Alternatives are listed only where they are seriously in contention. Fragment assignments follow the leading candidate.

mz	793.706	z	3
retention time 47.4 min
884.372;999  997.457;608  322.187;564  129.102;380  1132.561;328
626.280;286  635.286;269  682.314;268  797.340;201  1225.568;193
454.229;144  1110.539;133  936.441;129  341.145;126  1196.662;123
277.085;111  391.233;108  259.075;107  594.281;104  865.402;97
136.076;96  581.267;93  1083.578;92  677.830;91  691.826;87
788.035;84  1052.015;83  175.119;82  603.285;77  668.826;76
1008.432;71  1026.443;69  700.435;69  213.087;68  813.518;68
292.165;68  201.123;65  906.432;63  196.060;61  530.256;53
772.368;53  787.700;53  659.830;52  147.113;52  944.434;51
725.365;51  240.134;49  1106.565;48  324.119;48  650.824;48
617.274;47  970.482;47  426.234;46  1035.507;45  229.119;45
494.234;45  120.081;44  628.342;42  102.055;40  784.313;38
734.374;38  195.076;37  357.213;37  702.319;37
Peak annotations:
y1: 175.12
y2: 322.19
y4: 494.23
y5: 581.27
y6: 682.31
y7: 797.34
y8: 884.37
y9: 997.46
y10: 1110.54
y11: 1225.57
y16++: 906.43
y17++: 970.48
y18++: 1052.02
b2: 277.09
b6: 784.31
b8: 1026.44
b10++: 635.29
b11++: 691.83
y12-NH3++: 668.83
b2-CH4SO: 213.09
b2-H2O: 259.08
b8-H2O: 1008.43
b10-H2O++: 626.28
a1: 102.06
prec-CH4SO+++: 772.37
prec-H2O+++: 787.70
prec-NH3+++: 788.04
IS internal: 201.12
DL internal: 229.12
YK internal: 292.17
KDI internal: 357.21
imm. F: 120.08
imm. Y: 136.08
Top candidate: EM[Oxidation]YKTDLEKDIISDTSGDFR 99%
Chemical formula: C101H159N25O39S
Matched intensity: 65%
Observed mass: 2378.096 Da
Stretches of unproven order: E1-M2, T5-D6, L7-E8, G17-D18

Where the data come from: Species sampled: Homo sapiens. Experimental condition: material: right atrium biopsy; clinical group: mitral valve regurgitation; fraction: 1. Protease: trypsin. Setup: Q Exactive, HCD.